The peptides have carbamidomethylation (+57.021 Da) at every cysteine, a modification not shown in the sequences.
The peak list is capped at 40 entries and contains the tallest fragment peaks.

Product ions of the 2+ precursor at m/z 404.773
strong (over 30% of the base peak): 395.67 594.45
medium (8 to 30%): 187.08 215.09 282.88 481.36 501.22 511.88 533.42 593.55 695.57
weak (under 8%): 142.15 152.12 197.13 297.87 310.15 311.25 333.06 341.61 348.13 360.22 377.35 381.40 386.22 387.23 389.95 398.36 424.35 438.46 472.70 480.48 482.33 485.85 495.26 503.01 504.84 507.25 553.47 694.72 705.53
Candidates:
1. ITIGLVGK(+8) (99%)
PTMs: a heavy SILAC label on K8; Molecular formula: C31[13C]6H69N7[15N]2O10; Share of listed intensity explained: 68%; Source protein: CTP synthase (pyrG, A6QIX1); Position in protein: 292-299
Ion assignments: a2+ 187.08 | b2+ 215.09 | b3-H2O+ 310.15 | precursor-H2O++ 395.67 | y4+ 424.35 | b5-H2O+ 480.48 | y5+ 481.36 | y5+ 13C 482.33 | y6+ 594.45 | y7+ 695.57

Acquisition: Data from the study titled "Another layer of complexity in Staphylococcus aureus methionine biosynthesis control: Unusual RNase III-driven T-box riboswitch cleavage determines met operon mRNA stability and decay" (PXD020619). The sample under study is from Staphylococcus aureus subsp. aureus str. Newman. Enzyme: trypsin. Fragmentation mode: CID. Fragment masses are of low resolution, good to about 0.5 m/z.